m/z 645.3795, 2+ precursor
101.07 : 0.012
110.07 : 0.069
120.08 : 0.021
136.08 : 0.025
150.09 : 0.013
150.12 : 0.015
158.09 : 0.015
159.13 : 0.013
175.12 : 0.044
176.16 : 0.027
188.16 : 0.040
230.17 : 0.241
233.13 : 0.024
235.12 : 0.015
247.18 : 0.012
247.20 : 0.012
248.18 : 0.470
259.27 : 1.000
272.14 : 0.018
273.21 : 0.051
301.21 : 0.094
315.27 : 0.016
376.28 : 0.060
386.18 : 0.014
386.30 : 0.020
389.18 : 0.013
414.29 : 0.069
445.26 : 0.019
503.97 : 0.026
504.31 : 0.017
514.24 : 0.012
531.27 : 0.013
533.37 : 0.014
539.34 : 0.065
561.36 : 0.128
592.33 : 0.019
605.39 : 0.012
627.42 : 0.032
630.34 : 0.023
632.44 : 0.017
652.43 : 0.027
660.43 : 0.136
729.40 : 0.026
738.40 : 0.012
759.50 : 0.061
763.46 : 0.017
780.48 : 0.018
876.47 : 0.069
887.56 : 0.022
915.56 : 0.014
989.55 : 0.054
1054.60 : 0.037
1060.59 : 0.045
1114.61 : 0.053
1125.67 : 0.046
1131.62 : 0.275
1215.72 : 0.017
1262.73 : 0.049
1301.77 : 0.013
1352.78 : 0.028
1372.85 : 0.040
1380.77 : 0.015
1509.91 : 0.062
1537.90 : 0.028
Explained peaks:
175.12	y1
531.27	y4
630.34	y5
729.40	y6
876.47	y7
989.55	y8
301.21	b1
414.29	b2
561.36	b3
660.43	b4
759.50	b5
887.56	b6
158.09	y1-17
272.14	y2-17
386.18	y3-17
514.24	y4-17
273.21	a1
386.30	a2
533.37	a3
632.44	a4
101.07	Imm-Q
120.08	Imm-F
230.17	tag ion
Assignment: (tmt)-AIFVVQNNR (confidence 0.99)
PTMs: a TMT 6/10/11-plex tag on the N-terminus
Formula: C55[13C]4H97N16[15N]O15
Matched intensity: 29%
Backbone bonds with an ion: 7 of 8
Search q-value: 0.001
Species: Bacillus subtilis
Specificity: one end was not made by the enzyme

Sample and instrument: Biological source: Bacillus subtilis PY79. Recorded for this sample: strain: PY79; material: mature spores; extract: high pH reversed-phase peptide fraction; fraction: 8. The protease here was trypsin. The peptides were measured on Orbitrap Fusion.